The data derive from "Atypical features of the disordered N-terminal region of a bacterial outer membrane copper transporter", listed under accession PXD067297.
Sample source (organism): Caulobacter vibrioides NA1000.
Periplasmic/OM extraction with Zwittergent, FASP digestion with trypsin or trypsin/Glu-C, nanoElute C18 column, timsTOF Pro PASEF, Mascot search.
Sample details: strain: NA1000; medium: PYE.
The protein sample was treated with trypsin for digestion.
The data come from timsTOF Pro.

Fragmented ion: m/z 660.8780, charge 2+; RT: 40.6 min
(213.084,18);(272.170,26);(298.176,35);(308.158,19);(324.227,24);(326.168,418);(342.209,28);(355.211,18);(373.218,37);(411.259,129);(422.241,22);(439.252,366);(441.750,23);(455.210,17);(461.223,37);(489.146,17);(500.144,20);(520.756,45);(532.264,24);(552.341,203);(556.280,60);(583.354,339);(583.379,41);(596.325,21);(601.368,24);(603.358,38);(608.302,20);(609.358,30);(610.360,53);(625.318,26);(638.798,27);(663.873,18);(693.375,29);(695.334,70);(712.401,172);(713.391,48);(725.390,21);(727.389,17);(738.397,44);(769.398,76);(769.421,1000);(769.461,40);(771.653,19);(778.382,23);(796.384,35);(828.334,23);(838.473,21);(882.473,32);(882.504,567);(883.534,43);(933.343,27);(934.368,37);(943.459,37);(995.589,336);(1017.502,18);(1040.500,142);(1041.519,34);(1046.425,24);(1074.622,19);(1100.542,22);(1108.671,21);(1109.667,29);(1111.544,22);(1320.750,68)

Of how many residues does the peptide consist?
The peptide is 12 residues long.

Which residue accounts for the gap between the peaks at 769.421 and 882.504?
The match is leucine or isoleucine (L/I): gap 113.083, residue mass 113.084.

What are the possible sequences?
1. DPILIGEPITPR (confidence 99%)

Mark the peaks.
y7+ at 769.421; y8+ at 882.504; b3+ at 326.168; b4+ at 439.252; y5+ at 583.354; y9+ at 995.589; b5+ at 552.341; y6+ at 712.401; a4+ at 411.259; precursor+ at 1320.750; b7+ at 738.397; y11++ at 603.358; y3+ at 373.218; a3+ at 298.176; b6+ at 609.358; y2+ at 272.170; internal PIL at 324.227; y8++ at 441.750; y10+ at 1108.671; b3-H2O+ at 308.158; y3-H2O+ at 355.211; b2+ at 213.084

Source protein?
Pilus assembly protein CpaB (cpaB, A0A0H3CC71), residues 130 to 141.

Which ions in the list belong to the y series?
y2, y3, y5, y6, y7, y8, y9, y10 and y11.